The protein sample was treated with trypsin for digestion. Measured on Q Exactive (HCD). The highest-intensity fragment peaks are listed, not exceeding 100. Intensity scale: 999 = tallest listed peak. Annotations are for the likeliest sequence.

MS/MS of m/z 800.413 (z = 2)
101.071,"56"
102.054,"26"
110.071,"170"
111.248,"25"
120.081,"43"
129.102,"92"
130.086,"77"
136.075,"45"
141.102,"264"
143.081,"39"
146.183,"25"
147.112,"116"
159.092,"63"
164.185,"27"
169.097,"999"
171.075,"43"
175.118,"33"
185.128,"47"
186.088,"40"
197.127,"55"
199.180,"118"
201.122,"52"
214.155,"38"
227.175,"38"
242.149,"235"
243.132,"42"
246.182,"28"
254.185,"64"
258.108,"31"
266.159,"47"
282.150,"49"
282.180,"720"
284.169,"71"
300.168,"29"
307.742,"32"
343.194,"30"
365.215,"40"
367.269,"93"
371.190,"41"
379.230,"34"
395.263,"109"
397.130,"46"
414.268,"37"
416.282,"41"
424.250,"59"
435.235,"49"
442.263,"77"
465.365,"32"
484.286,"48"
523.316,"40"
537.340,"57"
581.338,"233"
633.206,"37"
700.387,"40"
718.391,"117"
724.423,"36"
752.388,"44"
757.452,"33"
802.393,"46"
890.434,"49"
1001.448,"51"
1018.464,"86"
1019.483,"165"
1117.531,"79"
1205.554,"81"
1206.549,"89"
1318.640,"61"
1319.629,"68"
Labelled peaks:
* 147.112 = y1 +K
* 284.169 = y2 +H
* 484.286 = y4 +SL
* 718.391 = y6 +HP
* 890.434 = y8 +GD
* 1205.554 = y10 +WE
* 1318.640 = y11 +I
* 169.097 = b2 +PA
* 282.180 = b3 +I
* 395.263 = b4 +I
* 581.338 = b5 +W
* 1019.483 = b9
* 129.102 = y1-H2O
* 130.086 = y1-NH3
* 266.159 = y2-H2O
* 700.387 = y6-H2O
* 141.102 = a2
* 254.185 = a3
* 367.269 = a4
* 185.128 = AI internal
* 199.180 = II-CO internal
* 201.122 = SL internal
* 227.175 = II internal
* 300.168 = IW internal
* 102.054 = immonium E
* 110.071 = immonium H
* 159.092 = immonium W
* 1206.549 = y10 13C
Putative peptide: PAIIWEGDHPSLHK (0.99)
Backbone bonds with an ion: 10 of 13 | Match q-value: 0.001 | Observed mass: 1598.811 Da | Order not shown by the fragments: P1-A2, G7-D8, S11-L12